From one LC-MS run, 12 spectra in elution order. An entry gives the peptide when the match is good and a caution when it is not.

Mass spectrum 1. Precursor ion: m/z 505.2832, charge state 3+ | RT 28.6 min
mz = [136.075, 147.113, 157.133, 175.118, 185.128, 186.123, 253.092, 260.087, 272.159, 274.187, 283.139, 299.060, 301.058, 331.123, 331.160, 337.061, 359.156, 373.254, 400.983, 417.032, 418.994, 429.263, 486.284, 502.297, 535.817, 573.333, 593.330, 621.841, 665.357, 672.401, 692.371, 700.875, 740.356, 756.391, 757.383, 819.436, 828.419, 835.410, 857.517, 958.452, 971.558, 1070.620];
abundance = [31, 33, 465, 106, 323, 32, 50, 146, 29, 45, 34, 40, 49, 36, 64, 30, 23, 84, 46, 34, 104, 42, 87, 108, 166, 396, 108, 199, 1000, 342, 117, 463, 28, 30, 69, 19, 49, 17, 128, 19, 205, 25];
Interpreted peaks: 157.133 a2; 175.118 y1; 185.128 b2; 260.087 int(SGD); 272.159 b3; 274.187 y2; 331.123 int(ASGD); 359.156 int(SGDV); 373.254 y3; 429.263 y7++; 486.284 y8++; 502.297 y4; 535.817 y9++; 573.333 y5; 593.330 y10++; 621.841 y11++; 665.357 y12++; 672.401 y6; 700.875 y13++; 857.517 y7; 971.558 y8; 1070.620 y9
Ranked matches:
1) LASGDVNK(+57.02)VAEVVR (prob. 0.90)
PTMs: carbamidomethylation on K8
Protein: RNA polymerase-binding transcription factor CarD (carD, A0R561)
Protein positions: 96-109
Measured neutral mass: 1512.828 Da

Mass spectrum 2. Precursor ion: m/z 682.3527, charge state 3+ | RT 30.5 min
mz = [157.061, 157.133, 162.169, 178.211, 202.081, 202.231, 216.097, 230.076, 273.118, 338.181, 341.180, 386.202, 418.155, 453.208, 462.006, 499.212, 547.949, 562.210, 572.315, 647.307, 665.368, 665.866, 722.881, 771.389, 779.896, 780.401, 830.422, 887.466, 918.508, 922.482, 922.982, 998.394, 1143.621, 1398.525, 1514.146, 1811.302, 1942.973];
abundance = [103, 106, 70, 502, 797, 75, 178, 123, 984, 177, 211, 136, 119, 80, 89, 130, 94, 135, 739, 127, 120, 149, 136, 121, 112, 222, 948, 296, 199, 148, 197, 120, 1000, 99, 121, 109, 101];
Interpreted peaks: 202.081 b2; 216.097 int(TN); 230.076 int(NN(+0.98)); 273.118 b3; 341.180 int(SVPG); 386.202 b4; 418.155 int(TNN(+0.98)S); 572.315 y11++; 665.368 y13++; 665.866 y13++ isotope; 722.881 y14++; 771.389 y15-NH3++; 779.896 y15++; 830.422 y16++; 918.508 y8; 922.482 y18++; 922.982 y18++ isotope; 1143.621 y11
Ranked matches:
1) SNAITNN(+0.98)SVPGAPNRVSFAK (prob. 0.80)
2) SNAITN(+0.98)NSVPGAPNRVSFAK (prob. 0.05)
Same sequence; the site is what is uncertain.
Protein: DNA-directed RNA polymerase subunit beta (rpoB, P60281)
Protein positions: 15-34
Measured neutral mass: 2044.036 Da

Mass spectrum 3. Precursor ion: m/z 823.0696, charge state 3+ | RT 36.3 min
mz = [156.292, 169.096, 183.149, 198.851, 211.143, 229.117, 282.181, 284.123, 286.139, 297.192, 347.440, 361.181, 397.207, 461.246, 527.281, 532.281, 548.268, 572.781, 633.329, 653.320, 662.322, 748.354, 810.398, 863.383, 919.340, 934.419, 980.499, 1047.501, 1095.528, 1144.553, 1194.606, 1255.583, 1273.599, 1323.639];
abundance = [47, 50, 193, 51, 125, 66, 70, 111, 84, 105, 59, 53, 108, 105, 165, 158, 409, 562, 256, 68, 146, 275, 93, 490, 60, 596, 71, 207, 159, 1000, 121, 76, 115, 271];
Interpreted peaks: nothing assigned
Ranked matches: no reliable match
Measured neutral mass: 2466.187 Da

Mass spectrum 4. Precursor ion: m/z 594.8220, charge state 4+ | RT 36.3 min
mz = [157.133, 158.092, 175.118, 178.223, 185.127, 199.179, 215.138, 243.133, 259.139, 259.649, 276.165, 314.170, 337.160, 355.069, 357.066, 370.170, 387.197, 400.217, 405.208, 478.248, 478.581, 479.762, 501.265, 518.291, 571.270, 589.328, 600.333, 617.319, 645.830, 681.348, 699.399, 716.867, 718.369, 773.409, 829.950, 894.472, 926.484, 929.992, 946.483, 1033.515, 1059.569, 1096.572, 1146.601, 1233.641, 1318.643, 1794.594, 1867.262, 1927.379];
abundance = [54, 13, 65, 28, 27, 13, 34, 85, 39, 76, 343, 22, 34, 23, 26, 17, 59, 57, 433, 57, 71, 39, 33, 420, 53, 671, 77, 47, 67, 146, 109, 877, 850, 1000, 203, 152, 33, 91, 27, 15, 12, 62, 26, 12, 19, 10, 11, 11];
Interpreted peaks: 157.133 int(AL-CO); 158.092 y1-NH3; 175.118 y1; 185.127 int(AL); 215.138 int(IE-CO); 243.133 int(IE); 259.139 y2-NH3; 259.649 y4++; 276.165 y2; 314.170 int(IEA); 337.160 int(HGAA); 387.197 y3-H2O; 400.217 b4; 405.208 y3; 478.248 b14+++; 478.581 b14+++ isotope; 501.265 b5; 518.291 y4; 571.270 int(PHHGAA); 589.328 y5; 600.333 b6; 617.319 b11++; 645.830 b12++; 681.348 b13++; 699.399 b7; 716.867 b14++; 718.369 y6; 773.409 b15++; 829.950 b16++; 894.472 b17++; 929.992 b18++; 1096.572 b10; 1233.641 b11
Ranked matches:
1) KVGDTVVYPHHGAALIEAIETR (prob. 0.99)
PTMs: none
Protein: RNA polymerase-binding transcription factor CarD (carD, A0R561)
Protein positions: 4-25
Measured neutral mass: 2375.259 Da

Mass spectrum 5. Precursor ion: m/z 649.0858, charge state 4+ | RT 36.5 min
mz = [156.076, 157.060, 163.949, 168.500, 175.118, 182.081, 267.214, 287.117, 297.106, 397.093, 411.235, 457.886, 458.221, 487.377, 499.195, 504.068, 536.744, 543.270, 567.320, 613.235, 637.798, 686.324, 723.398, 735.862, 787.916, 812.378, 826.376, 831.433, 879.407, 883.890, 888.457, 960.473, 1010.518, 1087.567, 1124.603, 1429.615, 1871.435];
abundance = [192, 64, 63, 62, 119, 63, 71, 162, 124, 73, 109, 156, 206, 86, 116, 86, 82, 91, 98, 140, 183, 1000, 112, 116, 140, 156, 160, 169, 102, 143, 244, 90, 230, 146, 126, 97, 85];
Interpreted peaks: 156.076 y1; 287.117 y2; 411.235 b4; 457.886 y13+++; 458.221 y13+++ isotope; 499.195 y4; 567.320 b6; 613.235 y5; 637.798 y12++; 686.324 y13++; 735.862 y14++; 1010.518 b11
Ranked matches:
1) KQGPGVVTAGDIVPPAGVTVHNPDMH (prob. 0.90)
PTMs: none
Protein: DNA-directed RNA polymerase subunit alpha (rpoA, A0QSL8)
Protein positions: 99-124
Measured neutral mass: 2592.314 Da

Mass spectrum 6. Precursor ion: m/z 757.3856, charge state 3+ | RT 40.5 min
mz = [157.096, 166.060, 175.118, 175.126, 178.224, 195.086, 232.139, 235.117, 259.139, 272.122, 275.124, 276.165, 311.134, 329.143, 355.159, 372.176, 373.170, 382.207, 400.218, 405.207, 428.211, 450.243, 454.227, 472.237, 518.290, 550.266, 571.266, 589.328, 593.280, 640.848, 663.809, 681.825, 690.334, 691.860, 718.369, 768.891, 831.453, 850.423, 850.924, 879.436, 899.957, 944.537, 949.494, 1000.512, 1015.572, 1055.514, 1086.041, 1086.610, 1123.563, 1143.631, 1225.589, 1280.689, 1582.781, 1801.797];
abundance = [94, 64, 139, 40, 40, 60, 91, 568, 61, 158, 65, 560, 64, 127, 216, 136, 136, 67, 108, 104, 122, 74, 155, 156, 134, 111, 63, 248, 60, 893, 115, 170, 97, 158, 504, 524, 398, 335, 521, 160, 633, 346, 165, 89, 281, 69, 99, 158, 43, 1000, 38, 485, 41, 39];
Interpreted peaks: nothing assigned
Ranked matches: not identified
Measured neutral mass: 2269.135 Da

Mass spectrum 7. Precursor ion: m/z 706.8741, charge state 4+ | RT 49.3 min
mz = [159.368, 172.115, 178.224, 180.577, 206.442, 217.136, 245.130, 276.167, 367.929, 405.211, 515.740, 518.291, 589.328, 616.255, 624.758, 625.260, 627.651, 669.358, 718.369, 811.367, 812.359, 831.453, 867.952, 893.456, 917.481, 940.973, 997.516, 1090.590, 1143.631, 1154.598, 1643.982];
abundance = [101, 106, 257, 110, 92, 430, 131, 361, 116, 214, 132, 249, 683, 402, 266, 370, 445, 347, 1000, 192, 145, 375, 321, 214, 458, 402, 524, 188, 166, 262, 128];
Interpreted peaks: 217.136 a2; 245.130 b2; 276.167 y2; 405.211 y3; 518.291 y4; 589.328 y5; 627.651 b17+++; 669.358 y12++; 718.369 y6; 831.453 y7; 867.952 y15++; 917.481 y16++; 940.973 b17++; 997.516 b18++; 1090.590 b10; 1143.631 y11
Ranked matches:
1) MIFKVGDTVVYPHH(+57.02)GAALIEAIETR (prob. 0.70)
Measured neutral mass: 2823.467 Da

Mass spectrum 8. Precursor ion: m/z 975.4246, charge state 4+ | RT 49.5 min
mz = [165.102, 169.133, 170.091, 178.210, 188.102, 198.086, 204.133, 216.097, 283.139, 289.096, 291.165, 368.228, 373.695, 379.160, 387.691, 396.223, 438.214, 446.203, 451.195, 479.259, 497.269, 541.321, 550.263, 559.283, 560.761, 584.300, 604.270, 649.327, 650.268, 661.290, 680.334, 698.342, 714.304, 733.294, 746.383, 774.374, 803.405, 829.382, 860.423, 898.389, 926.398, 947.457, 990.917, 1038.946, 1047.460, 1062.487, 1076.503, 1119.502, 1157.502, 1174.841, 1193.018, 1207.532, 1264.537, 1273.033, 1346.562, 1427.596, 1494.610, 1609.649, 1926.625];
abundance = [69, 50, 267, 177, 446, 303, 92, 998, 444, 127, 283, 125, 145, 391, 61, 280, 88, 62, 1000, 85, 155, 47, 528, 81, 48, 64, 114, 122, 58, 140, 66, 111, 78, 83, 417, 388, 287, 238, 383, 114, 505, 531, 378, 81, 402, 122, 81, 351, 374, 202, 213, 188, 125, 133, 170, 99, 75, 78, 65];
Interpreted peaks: 188.102 a2; 198.086 b2-H2O; 204.133 y2; 216.097 b2; 283.139 int(PGQ); 289.096 int(C(+57.02)Q); 291.165 y3; 373.695 y7++; 379.160 b3; 396.223 int(PGQI); 446.203 int(YPGQ); 451.195 y4; 497.269 int(PGQIT); 550.263 y5; 584.300 int(PGQITS); 649.327 y6; 661.290 b6; 746.383 y7; 774.374 b7; 803.405 y8; 860.423 y9; 926.398 y19++; 947.457 y10; 990.917 y20++; 1038.946 y21-NH3++; 1047.460 y21++; 1062.487 y11; 1076.503 b10; 1119.502 y12; 1157.502 y23++; 1193.018 y24++; 1207.532 b11; 1273.033 y25++; 1346.562 y26++; 1609.649 y16
Ranked matches:
1) (+57.02)-SAYPGQITSNMFC(+57.02)AGYLEGGKDSC(+57.02)QGDSGGPVVC(+57.02)SGK (prob. 0.65)
Measured neutral mass: 3897.669 Da

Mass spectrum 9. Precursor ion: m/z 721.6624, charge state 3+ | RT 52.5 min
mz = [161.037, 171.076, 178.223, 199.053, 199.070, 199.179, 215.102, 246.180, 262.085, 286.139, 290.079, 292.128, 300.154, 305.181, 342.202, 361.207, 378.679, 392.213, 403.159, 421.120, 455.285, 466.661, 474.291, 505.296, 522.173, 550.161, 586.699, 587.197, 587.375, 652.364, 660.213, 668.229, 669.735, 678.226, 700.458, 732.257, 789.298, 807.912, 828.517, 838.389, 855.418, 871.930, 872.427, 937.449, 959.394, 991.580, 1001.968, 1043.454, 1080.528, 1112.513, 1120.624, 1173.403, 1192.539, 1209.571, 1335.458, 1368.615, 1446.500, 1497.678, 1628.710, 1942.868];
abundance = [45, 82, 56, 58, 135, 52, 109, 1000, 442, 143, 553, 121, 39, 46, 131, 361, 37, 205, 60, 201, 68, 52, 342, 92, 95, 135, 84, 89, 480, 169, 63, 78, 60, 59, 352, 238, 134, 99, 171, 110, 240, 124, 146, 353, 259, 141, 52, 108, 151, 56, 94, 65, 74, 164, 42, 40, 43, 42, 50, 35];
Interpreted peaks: nothing assigned
Ranked matches: unidentified
Measured neutral mass: 2161.965 Da

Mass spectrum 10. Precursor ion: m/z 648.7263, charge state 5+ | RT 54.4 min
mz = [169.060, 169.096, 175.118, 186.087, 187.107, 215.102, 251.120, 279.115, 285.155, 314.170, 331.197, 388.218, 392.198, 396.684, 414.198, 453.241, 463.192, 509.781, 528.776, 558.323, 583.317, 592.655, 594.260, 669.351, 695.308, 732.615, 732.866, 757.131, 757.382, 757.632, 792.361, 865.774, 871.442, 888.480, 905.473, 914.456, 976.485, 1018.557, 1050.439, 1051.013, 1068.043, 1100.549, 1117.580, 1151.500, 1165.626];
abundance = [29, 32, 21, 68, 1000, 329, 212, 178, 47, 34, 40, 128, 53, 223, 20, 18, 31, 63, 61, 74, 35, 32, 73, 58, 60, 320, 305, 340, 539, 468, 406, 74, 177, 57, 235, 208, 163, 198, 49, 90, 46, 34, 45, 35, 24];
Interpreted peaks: 175.118 y1; 187.107 a2; 215.102 b2; 285.155 int(VGQ); 314.170 b3; 396.684 y6++; 414.198 int(VGQE); 463.192 y3-NH3; 594.260 y4; 695.308 y5; 792.361 y6; 871.442 y22+++; 914.456 y23+++; 1050.439 y8; 1151.500 y9
Ranked matches:
1) DVVGQEGLDKVFQVLRAPHTEEPTNW(+31.99)SR (prob. 0.40)
Measured neutral mass: 3238.595 Da

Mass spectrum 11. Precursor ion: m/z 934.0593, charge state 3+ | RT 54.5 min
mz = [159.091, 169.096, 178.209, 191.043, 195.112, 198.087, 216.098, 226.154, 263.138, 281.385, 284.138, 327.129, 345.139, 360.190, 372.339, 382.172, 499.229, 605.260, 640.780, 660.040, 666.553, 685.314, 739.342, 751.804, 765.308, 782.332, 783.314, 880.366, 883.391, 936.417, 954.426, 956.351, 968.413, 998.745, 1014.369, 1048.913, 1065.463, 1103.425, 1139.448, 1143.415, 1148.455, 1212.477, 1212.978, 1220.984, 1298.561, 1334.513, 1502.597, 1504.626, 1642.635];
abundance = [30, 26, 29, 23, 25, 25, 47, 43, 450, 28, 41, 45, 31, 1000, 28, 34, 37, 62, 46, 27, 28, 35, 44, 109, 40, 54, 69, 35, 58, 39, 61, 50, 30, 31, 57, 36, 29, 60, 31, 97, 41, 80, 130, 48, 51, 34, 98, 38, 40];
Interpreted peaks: 159.091 imm(W); 169.096 int(AP); 195.112 int(PP); 198.087 b2-H2O; 216.098 b2; 226.154 int(PK); 263.138 y2; 284.138 int(PW); 327.129 b3-H2O; 345.139 b3; 360.190 y3; 499.229 int(PWGSA); 605.260 b11-H2O++; 640.780 b12-H2O++; 685.314 b6; 739.342 int(PKDDPW); 782.332 b7-H2O; 783.314 b7-NH3; 880.366 b8-NH3; 956.351 y9; 1065.463 b9-H2O; 1103.425 y10; 1212.477 b24-NH3++; 1212.978 b24-NH3++ isotope; 1220.984 b24++; 1298.561 b12; 1334.513 y13; 1502.597 y15
Ranked matches:
1) QSEPKDDPWGSAPASGSFSGADDEPPF plus a sodium ion in place of a proton (+21.982 Da), site not determined (prob. 0.40)
Measured neutral mass: 2799.156 Da

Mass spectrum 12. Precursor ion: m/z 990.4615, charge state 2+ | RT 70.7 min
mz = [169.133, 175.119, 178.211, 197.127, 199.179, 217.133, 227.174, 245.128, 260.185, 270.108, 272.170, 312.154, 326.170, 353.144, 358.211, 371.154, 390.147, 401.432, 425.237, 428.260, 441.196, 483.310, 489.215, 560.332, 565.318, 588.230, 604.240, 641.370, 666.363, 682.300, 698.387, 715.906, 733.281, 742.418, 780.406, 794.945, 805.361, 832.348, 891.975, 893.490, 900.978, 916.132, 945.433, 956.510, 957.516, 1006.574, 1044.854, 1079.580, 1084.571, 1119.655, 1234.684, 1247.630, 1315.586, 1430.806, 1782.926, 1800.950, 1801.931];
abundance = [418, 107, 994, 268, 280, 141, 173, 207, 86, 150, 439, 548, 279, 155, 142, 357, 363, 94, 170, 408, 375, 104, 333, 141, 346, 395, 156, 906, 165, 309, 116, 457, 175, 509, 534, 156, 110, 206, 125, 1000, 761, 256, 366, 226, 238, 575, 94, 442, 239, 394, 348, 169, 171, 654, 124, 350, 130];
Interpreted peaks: 175.119 y1; 390.147 b3; 489.215 b4; 604.240 b5; 641.370 y5; 733.281 b6; 742.418 y6; 956.510 y8; 957.516 y8 isotope; 1084.571 y9; 1247.630 y10
Ranked matches:
1) C(+39.99)FVVDEYQDVTPLQQR (prob. 0.70)
Measured neutral mass: 1978.908 Da

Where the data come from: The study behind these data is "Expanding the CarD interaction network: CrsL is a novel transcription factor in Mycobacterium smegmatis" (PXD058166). The biological source of the sample is Mycolicibacterium smegmatis. Cleavage enzyme: trypsin. Spectra from Orbitrap Fusion Lumos, fragmentation method HCD.